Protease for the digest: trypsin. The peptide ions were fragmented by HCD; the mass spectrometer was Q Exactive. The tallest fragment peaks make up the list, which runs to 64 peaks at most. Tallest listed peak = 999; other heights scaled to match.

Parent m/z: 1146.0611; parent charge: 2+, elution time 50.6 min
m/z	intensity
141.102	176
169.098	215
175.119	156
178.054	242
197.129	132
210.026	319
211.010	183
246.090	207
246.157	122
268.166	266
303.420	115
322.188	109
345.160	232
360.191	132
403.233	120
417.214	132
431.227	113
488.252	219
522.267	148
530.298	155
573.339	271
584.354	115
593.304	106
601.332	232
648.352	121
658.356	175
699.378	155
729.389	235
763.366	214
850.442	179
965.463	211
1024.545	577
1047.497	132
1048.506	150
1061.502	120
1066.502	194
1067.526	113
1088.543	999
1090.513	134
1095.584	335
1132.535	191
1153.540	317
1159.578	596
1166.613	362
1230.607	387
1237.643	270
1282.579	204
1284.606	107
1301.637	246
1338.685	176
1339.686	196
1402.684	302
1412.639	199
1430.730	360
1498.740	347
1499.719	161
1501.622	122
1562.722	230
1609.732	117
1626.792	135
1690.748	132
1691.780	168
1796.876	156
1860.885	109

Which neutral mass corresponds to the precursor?
(m/z − 1.00728) × 2 = 2290.108 Da.

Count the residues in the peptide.
22 residues.

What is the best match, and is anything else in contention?
APVYGLQC[Carbamidomethyl]TAAAPLDDM[Oxidation]AALAR - 99%

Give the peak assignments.
y1 +R = 175.119; y2 +A = 246.157; y6 = 648.352; y7 +D = 763.366; y10 +PLD = 1088.543; y11 +A = 1159.578; y12 +A = 1230.607; y13 +A = 1301.637; y14 +T = 1402.684; y15 +C[Carbamidomethyl] = 1562.722; y18 +GLQ = 1860.885; b2 +AP = 169.098; b3 +V = 268.166; b4 +Y = 431.227; b5 +G = 488.252; b6 +L = 601.332; b7 +Q = 729.389; b10 +C[Carbamidomethyl]TA = 1061.502; b11 +A = 1132.535; y7-CH4SO = 699.378; y10-CH4SO = 1024.545; y12-CH4SO = 1166.613; y13-CH4SO = 1237.643; y13-NH3 = 1284.606; y16-CH4SO = 1626.792; a2 = 141.102; a4 = 403.233; a6 = 573.339; internal PVY = 360.191; internal PVYG = 417.214; internal PVYGL = 530.298; internal PVYGLQ = 658.356

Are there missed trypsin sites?
None present.

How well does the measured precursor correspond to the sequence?
Calculated m/z 1146.0616 implies an error of -0.4 ppm.

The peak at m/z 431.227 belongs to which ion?
m/z 431.227 is identified as b4, representing the first 4 residues (APVY), charge 1+.

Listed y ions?
y1, y2, y6, y7, y10, y11, y12, y13, y14, y15 and y18.